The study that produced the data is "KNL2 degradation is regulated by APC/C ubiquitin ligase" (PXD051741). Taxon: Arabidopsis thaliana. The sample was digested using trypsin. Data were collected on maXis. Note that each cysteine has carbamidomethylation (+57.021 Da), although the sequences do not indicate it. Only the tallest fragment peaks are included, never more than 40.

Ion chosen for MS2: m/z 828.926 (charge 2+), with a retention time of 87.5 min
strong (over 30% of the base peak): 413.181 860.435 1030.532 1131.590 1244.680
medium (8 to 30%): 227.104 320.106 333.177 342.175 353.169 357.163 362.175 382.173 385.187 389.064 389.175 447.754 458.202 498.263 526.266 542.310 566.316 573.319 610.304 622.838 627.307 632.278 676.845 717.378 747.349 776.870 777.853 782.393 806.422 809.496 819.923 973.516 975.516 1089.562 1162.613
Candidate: [Delta:H(2)C(2)]-EAWLTGILEDLDQK
Probability: 90%
Competing matches: none close
Intensity explained: 51%
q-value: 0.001
Peak identities:
y6	747.349
y7	860.435
y8	973.516
y9	1030.532
y10	1131.590
y11	1244.680
y11(2+)	622.838
b2	227.104
b3	413.181
b4	526.266
b5	627.307
a3	385.187
p-H2O(2+)	819.923